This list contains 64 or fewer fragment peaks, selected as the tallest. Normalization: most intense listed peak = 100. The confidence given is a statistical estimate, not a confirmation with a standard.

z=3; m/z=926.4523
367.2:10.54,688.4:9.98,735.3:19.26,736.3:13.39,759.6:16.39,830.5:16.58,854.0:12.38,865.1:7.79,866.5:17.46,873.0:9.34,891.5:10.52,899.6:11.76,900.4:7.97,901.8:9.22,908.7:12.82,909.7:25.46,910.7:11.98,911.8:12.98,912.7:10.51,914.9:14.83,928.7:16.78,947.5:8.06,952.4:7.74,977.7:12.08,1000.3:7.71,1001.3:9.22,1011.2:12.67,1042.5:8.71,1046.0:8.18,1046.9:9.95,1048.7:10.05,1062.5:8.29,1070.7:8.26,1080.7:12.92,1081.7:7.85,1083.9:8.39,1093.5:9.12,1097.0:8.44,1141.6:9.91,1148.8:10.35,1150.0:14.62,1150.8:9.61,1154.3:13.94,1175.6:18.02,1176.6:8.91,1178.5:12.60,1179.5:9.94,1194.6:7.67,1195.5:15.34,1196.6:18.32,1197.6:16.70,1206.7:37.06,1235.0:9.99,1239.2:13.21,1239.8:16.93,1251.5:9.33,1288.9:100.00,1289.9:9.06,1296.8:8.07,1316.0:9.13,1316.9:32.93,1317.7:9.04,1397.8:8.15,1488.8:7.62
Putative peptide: YLELTDGYITDIALDEN[Deamidated]DEIIGYK - tentative; YLELTDGYITDIALDENDEIIGYK selected as M+1 - doubtful
Protein: NifU homolog involved in Fe-S cluster formation (SAMN02745229_00014, A0A1M5PK12)
Protein positions: 164-187
Protein's organism: Butyrivibrio fibrisolvens
Observed mass: 2776.335 Da
Peak assignments under the best match: 367.2 y(3), 735.3 b(6), 911.8 y(16)^2+, 952.4 y(8), 1083.9 b(19)-H2O^2+, 1093.5 b(19)^2+, 1150.0 b(20)^2+, 1196.6 y(10), 1197.6 y(10) 13C, 1235.0 b(22)^2+, 1251.5 y(22)^2+, 1316.0 b(23)^2+, 1397.8 b(12)

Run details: The peptides come from proteins digested with trypsin. Fragmentation was done with CID. Fragment m/z values are accurate only to about 0.5.